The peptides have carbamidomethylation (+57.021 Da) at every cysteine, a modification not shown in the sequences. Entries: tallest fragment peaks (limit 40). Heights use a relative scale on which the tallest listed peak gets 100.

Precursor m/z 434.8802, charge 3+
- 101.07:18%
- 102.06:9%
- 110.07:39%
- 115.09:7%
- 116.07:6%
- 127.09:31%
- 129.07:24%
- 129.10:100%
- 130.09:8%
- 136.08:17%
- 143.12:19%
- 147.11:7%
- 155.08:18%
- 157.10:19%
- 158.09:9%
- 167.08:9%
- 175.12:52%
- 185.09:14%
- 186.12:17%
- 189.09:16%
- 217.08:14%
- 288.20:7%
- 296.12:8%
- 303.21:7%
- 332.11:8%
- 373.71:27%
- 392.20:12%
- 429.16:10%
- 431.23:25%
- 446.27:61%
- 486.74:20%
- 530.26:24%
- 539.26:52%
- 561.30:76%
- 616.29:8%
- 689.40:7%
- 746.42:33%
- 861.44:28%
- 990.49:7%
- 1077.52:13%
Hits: {"AGPSEDGKDGTIR": "99%"}
Monoisotopic mass: 1301.6212 Da
Explained intensity: 75%
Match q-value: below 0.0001
Taxon: Neurospora crassa
Measured neutral mass: 1301.619 Da
Annotation: 101.07 is a2, 102.06 is imm(E), 127.09 is int GP-CO, 129.07 is b2, 155.08 is int GP, 157.10 is int PS-CO, 158.09 is y1-NH3, 167.08 is int PS-H2O, 175.12 is y1, 185.09 is int PS, 186.12 is y3-H2O++, 189.09 is int SE-CO, 217.08 is int SE, 288.20 is y2, 332.11 is int SED, 373.71 is y7++, 392.20 is y11+++, 429.16 is int PSED, 431.23 is y8++, 446.27 is y4, 486.74 is y9-H2O++, 530.26 is y10-H2O++, 539.26 is y10++, 561.30 is y5, 616.29 is y12++, 689.40 is y6, 746.42 is y7, 861.44 is y8, 990.49 is y9, 1077.52 is y10

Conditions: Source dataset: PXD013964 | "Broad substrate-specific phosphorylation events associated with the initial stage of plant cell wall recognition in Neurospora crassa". Taxonomy: Neurospora crassa. Sample details: strain: FGSC 2489; genotype: wild type; medium: Vogel's salts, pre-grown on 2% sucrose; treatment: D-xylose; dose: 2 mM; time: 2 minute. The proteins had been digested by trypsin. Instrument used: Q Exactive.